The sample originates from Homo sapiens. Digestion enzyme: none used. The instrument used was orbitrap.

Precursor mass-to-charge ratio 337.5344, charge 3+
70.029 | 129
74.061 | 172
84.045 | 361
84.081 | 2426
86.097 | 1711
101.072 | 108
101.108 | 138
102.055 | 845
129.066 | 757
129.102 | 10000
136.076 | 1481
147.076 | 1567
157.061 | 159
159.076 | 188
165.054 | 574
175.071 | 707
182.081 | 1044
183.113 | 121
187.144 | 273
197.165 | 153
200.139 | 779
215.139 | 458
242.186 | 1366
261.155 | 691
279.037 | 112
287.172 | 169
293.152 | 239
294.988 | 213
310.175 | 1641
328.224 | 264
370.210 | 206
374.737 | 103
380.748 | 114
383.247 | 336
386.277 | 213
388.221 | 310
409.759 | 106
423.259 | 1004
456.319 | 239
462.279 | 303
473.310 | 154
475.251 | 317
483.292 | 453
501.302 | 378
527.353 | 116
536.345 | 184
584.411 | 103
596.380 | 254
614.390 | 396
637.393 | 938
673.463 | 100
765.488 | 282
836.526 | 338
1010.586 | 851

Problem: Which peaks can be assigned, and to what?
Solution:
ion	m/z
immonium T	74.061
immonium K-NH3	84.081
immonium L/I	86.097
immonium K	101.108
immonium Y	136.076
a2	147.076
b2-H2O	157.061
b2	175.071
y1	182.081
internal-SAK	287.172
y2-NH3	293.152
y2	310.175
internal-TIL	328.224
y6-NH3++	374.737
y6++	383.247
internal-SAKT	388.221
y7-H2O++	409.759
y3	423.259
internal-KTIL	456.319
y8++	462.279
b5	475.251
y4	536.345
y5	637.393
y6	765.488
y7	836.526
p	1010.586

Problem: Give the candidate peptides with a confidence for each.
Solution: SSAKTILKY (very high)